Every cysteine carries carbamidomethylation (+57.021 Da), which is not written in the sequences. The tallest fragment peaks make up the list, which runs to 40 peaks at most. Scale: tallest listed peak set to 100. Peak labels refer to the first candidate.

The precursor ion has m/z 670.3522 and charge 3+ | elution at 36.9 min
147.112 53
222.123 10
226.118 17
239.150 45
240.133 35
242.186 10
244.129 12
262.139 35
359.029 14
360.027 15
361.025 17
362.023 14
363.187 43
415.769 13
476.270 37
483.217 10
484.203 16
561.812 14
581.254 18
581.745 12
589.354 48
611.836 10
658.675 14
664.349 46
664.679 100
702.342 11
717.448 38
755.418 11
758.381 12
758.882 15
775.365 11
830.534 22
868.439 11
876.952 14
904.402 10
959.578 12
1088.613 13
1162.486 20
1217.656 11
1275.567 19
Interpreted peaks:
y1: 147.112
y2: 262.139
y3: 363.187
y4: 476.270
y5: 589.354
y6: 717.448
y7: 830.534
y7^2+: 415.769
y8: 959.578
y9: 1088.613
y10: 1217.656
y14^2+: 876.952
y2-H2O: 244.129
y14-NH3^2+: 868.439
b2-H2O: 239.150
b2-NH3: 240.133
b4-H2O: 483.217
b4-NH3: 484.203
b6-NH3: 775.365
b7-NH3: 904.402
b9-NH3: 1162.486
b9-H2O^2+: 581.254
b9-NH3^2+: 581.745
b10-NH3: 1275.567
b11-NH3^2+: 702.342
b12-H2O^2+: 758.381
b12-NH3^2+: 758.882
precursor-H2O^3+: 664.349
precursor-NH3^3+: 664.679
internal IK: 242.186
Proposed peptides:
1. QKEDKYEEEIKILTDK (prob. 99%)
PTMs: none
Calculated monoisotopic mass: 2008.0365 Da
Error: -0.8 ppm
Matched intensity: 85%
From protein: Tropomyosin alpha-3 chain (TPM3, P06753)
Protein positions: 217-232
Organism: Homo sapiens
Observed mass: 2008.035 Da
Order taken from the database: Q1-K2, E3-Y6

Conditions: Sampled organism(s): Homo sapiens. Sample conditions: clinical group: rheumatoid arthritis; material: CD4+ T cells; treatment: tocilizumab; time: 4 months; method: LC-MS/MS Q Exactive. Fragmentation mode: HCD.